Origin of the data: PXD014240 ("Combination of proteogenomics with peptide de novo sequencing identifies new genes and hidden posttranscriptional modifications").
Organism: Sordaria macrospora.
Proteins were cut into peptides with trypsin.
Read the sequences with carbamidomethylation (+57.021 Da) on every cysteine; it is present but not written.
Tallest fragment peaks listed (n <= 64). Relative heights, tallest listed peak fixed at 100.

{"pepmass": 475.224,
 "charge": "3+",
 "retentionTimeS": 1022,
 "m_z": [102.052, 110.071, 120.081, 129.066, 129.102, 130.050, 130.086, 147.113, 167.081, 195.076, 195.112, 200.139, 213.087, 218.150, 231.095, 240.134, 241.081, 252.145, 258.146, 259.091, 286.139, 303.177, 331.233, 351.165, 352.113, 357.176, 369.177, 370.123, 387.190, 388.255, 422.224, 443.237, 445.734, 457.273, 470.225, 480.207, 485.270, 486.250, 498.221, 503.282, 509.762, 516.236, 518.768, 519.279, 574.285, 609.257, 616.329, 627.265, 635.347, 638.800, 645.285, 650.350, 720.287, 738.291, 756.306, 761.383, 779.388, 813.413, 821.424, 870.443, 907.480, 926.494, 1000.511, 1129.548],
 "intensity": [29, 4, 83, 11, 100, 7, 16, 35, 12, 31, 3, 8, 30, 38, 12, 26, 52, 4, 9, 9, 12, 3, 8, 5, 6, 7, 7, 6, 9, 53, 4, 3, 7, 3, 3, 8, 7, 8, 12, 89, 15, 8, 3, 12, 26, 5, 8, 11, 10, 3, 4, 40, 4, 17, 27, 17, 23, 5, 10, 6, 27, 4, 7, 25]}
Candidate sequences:
  EEEEKEFDGLAK 99%
Molecular formula: C61H94N14O25
Calculated monoisotopic mass: 1422.6515 Da
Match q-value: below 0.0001
Protein: Histidine kinase/HSP90-like ATPase domain-containing protein (SMACR_04445, A0A8S8ZWW4)
Protein's organism: Sordaria macrospora
Ions assigned: {"y1 +K": 147.113, "y2 +A": 218.150, "y3 +L": 331.233, "y4 +G": 388.255, "y5 +D": 503.282, "y5(2+)": 252.145, "y6 +F": 650.350, "y7 +E": 779.388, "y8 +K": 907.480, "y9(2+) +E": 518.768, "b2 +EE": 259.091, "y1-H2O": 129.102, "y1-NH3": 130.086, "y2-H2O": 200.139, "y5-H2O": 485.270, "y5-NH3": 486.250, "y7-H2O": 761.383, "y8-NH3(2+)": 445.734, "y9-H2O(2+)": 509.762, "y10-H2O(2+)": 574.285, "y11-H2O(2+)": 638.800, "b2-H2O": 241.081, "b3-H2O": 370.123, "b5-H2O": 627.265, "b6-H2O": 756.306, "a2": 231.095, "EK-H2O internal": 240.134, "EK internal": 258.146, "DGL internal": 286.139, "DGLA internal": 357.176, "EEK-H2O internal": 369.177, "EEK internal": 387.190, "imm. F": 120.081}